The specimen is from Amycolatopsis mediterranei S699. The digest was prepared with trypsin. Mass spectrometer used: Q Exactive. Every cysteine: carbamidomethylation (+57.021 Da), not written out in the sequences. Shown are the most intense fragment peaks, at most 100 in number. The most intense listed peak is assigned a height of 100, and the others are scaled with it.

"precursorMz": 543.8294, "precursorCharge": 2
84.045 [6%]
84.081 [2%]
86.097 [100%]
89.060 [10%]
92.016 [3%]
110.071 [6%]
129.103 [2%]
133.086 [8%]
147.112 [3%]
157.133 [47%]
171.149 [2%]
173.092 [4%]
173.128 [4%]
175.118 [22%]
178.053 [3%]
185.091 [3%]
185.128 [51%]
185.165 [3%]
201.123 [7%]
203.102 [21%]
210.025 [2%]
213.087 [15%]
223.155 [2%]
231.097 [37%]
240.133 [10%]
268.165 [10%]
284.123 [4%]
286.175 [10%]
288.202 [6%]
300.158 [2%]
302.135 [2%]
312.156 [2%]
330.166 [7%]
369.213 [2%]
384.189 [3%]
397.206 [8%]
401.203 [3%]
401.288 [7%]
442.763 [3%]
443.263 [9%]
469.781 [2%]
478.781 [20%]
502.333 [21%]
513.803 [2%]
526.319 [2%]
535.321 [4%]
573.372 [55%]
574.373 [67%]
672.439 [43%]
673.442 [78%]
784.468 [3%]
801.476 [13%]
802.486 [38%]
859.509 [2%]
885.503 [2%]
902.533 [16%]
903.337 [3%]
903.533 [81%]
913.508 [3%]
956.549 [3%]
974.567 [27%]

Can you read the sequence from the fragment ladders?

For the precursor at m/z 543.8294 in charge state 2+, the neutral mass is 1085.644 Da.

y series, C-terminal end first, starting from the mass of water plus a proton (19.018):
y1 175.118: +156.100 = R
y2 288.202: +113.084 = L/I
y3 401.288: +113.086 = L/I
y4 502.333: +101.045 = T
y5 573.372: +71.039 = A
y6 672.439: +99.067 = V
y7 801.476: +129.037 = E
y8 902.533: +101.057 = T
Between the last y ion and the whole peptide (MH+): 184.12 = a gap, perhaps A + L/I

b series, N-terminal residue first, counted from a proton (1.007):
b2 185.128: +184.121 = a gap, perhaps A + L/I
b3 286.175: +101.047 = T

Partial sequence: {184.121}TEVATLLR. Each L may be isoleucine.

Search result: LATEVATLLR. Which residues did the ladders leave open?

184.121 Da is LA, whose residues add up to 184.121.
Whole peptide: calculated 1085.644 Da, measured 1085.644.

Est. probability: 0.99
Peak annotations:
- 86.10: imm. L/I
- 573.37: y5
- 185.13: b2
- 157.13: a2
- 672.44: y6
- 231.10: int(TE)
- 175.12: y1
- 203.10: int(TE-CO)
- 502.33: y4
- 902.53: y8
- 213.09: int(TE-H2O)
- 801.48: y7
- 268.17: b3-H2O
- 286.18: b3
- 397.21: b4-H2O
- 330.17: int(TEV)
- 401.29: y3
- 84.05: imm. E-H2O
- 288.20: y2
- 284.12: int(ATE-H2O)
- 173.09: int(AT)
- 401.20: int(ATEV)
- 442.76: y8-H2O++
- 302.14: int(ATE)
- 885.50: y8-NH3
- 312.16: int(TEV-H2O)